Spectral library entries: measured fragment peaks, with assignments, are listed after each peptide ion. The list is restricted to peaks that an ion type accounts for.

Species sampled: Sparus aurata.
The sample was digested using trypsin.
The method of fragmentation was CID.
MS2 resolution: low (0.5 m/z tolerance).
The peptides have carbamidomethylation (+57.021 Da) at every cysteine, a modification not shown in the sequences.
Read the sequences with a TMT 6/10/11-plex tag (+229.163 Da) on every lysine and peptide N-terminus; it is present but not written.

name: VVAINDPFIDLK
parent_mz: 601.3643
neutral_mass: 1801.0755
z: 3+
mz: [376.32, 377.46, 469.73, 489.44, 490.50, 543.41, 595.59, 657.43, 699.53, 700.43, 714.03, 717.47, 841.41, 842.48, 1085.61, 1086.60]
intensity: [37, 4, 4, 15, 3, 37, 9, 20, 4, 1, 100, 3, 10, 3, 8, 3]
ann: ["y1", "y1+i", "b7²⁺", "y2", "y2+i", "b8²⁺", "parent-H2O³⁺", "b10²⁺", "y4-H2O", "y4-H2O+i", "b11²⁺", "y4", "b6", "b6+i", "b8", "b8+i"]
Certainty: 0.99

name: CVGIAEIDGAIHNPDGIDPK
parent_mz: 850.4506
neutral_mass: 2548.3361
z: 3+
mz: [473.40, 474.41, 608.35, 611.57, 732.14, 733.40, 758.59, 759.58, 790.36, 838.98, 844.53, 896.71, 970.57, 971.61, 981.46, 1039.25, 1084.62, 1085.63, 1087.60, 1215.51, 1216.55]
intensity: [50, 8, 2, 8, 14, 10, 6, 2, 27, 4, 2, 22, 15, 4, 4, 100, 5, 2, 9, 4, 1]
ann: ["y2", "y2+i", "b10²⁺", "y9²⁺", "y12²⁺", "b12²⁺", "y5", "y5+i", "b13²⁺", "b14²⁺", "parent-H2O³⁺", "b15²⁺", "y7", "y7+i", "b17²⁺", "b18²⁺", "y8", "y8+i", "b8 or b19²⁺", "b10", "b10+i"]
Certainty: 0.99

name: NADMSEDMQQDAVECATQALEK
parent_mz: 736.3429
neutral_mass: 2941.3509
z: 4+
mz: [376.27, 377.41, 487.39, 505.34, 506.38, 618.53, 619.47, 639.89, 661.36, 690.37, 724.91, 782.41, 783.49, 832.71, 846.46, 1123.37, 1162.91]
intensity: [44, 4, 8, 100, 8, 15, 4, 18, 12, 25, 6, 10, 19, 41, 11, 5, 49]
ann: ["y1", "y1+i", "y2-H2O", "y2", "y2+i", "y3", "y3+i", "y9²⁺", "b4", "b10²⁺", "y11²⁺", "y12²⁺", "b12²⁺", "b13²⁺", "y13²⁺", "b8", "b19²⁺"]
Certainty: 0.99